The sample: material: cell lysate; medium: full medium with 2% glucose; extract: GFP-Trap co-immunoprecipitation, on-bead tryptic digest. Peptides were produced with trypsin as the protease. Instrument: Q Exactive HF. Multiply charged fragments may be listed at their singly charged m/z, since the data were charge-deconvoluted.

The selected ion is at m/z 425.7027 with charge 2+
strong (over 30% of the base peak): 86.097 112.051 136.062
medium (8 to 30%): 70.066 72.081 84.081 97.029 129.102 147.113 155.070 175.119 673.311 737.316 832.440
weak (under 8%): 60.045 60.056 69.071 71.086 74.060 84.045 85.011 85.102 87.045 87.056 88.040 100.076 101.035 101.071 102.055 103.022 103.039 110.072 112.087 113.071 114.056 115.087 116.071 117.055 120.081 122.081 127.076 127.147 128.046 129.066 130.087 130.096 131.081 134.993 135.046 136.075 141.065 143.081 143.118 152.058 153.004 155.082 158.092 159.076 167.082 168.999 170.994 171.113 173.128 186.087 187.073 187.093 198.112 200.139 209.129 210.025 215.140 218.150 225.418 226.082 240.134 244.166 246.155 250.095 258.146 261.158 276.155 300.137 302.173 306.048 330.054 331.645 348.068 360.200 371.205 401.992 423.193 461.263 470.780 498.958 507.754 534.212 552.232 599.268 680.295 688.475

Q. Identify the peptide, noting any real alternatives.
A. IGQEM[Oxidation]EK
Confidence in the match: 99%

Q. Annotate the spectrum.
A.
mz,ion
86.097,imm L/I
129.102,y1-H2O
84.081,imm K-NH3
737.316,y6
147.113,y1
171.113,b2
130.087,y1-NH3
101.071,imm Q
102.055,imm E
84.045,imm E-H2O
143.118,a2
552.232,y4
680.295,y5
331.645,y5-H2O(2+)
423.193,y3
258.146,y2-H2O
276.155,y2

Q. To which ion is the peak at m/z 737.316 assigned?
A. The signal at m/z 737.316 is annotated y6: the last 6 residues (GQEMEK), charge 1+.

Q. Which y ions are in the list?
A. y1, y2, y3, y4, y5 and y6.

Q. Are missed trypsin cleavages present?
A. No.